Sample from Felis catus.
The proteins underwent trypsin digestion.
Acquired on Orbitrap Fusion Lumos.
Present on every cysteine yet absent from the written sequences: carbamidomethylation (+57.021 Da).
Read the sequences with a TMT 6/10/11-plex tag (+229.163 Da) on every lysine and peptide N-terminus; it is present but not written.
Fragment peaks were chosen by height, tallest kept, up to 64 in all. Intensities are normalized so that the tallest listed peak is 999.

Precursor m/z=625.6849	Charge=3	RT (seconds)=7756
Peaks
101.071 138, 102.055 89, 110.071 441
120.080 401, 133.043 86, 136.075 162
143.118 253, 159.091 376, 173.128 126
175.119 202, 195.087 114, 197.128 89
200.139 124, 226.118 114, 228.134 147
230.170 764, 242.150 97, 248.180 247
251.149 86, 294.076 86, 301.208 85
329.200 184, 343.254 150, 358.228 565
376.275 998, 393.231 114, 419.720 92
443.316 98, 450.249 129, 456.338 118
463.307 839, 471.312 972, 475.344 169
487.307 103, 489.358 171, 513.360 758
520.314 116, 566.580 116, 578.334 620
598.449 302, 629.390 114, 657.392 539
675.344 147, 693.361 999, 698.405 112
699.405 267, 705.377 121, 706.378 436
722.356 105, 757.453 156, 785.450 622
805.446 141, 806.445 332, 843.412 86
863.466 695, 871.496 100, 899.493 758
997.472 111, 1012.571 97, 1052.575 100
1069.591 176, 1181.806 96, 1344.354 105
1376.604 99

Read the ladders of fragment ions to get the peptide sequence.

Neutral mass 1874.033 Da (precursor m/z 625.6849, 3+).

y series read C-terminus first; origin at water plus a proton (19.018):
y1 376.275: +357.257 = K(+229.16)
y2 463.307: +87.032 = S
y3 578.334: +115.027 = D
y4 693.361: +115.027 = D
y5 806.445: +113.084 = L/I
y6 863.466: +57.021 = G
Last y -> MH+ (whole peptide): 1011.57 = an open gap

b ladder (N-terminus first), start = proton (1.007):
b1 358.228: +357.221 = Q with the terminal +229.16
b2 471.312: +113.084 = L/I
b3 657.392: +186.080 = W
b4 785.450: +128.058 = Q
b5 899.493: +114.043 = N
b6 1012.571: +113.078 = L/I
b7 1069.591: +57.020 = G

The matched peptide is QIWQNLGLDDSK, calculated mass 1874.030 Da. The steps do not tell L from I, so the letters chosen there are not shown by the ladders.

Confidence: 0.99
Fragment ions: 376.275 (y1) | 463.307 (y2) | 578.334 (y3) | 693.361 (y4) | 806.445 (y5) | 863.466 (y6) | 358.228 (b1) | 471.312 (b2) | 657.392 (b3) | 785.450 (b4) | 899.493 (b5) | 1012.571 (b6) | 1069.591 (b7) | 675.344 (y4-H2O) | 1052.575 (b7-NH3) | 443.316 (a2) | 757.453 (a4) | 871.496 (a5) | 200.139 (int. NL-CO) | 228.134 (int. NL) | 101.071 (imm Q) | 159.091 (imm W) | 230.170 (intact tag)